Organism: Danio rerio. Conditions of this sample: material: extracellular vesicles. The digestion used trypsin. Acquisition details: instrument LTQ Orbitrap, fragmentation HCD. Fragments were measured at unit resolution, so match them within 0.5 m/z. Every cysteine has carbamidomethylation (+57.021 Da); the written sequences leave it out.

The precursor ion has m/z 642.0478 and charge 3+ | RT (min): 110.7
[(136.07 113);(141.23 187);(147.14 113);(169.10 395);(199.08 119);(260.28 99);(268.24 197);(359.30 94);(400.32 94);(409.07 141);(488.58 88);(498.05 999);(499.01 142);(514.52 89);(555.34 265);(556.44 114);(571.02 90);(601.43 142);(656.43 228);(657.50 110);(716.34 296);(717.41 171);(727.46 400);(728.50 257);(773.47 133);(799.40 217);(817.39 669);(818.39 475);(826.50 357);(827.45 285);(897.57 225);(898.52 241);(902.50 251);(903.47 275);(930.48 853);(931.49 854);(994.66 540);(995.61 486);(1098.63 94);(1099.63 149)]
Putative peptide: RW[Dioxidation]LLDTLPAVATPVVLK (highly likely, 85%) or anything else (less likely, 15%)
Monoisotopic mass: 1923.1193 Da
Explained intensity: 57%
Bonds covered: 12 of 16
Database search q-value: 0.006
Protein match: Vitellogenin 2 (vtg2, Q1MTC4)
Position in protein: 363-379
Protein's organism: Danio rerio
Measured neutral mass: 1923.122 Da
Residues whose order the peaks leave open: R1-L4, P13-V14
Interpreted peaks:
y(1)	147.14
y(2)	260.28
y(3)	359.30
y(10)++	498.05
b(8)++	514.52
y(5)	555.34
y(5) iso1	556.44
b(4)	601.43
y(6)	656.43
y(6) iso1	657.50
b(5)	716.34
b(5) iso1	717.41
y(7)	727.46
b(6)-H2O	799.40
b(6)	817.39
y(8)	826.50
y(9)	897.57
a(7)	902.50
b(7)	930.48
y(10)	994.66
b(9)	1098.63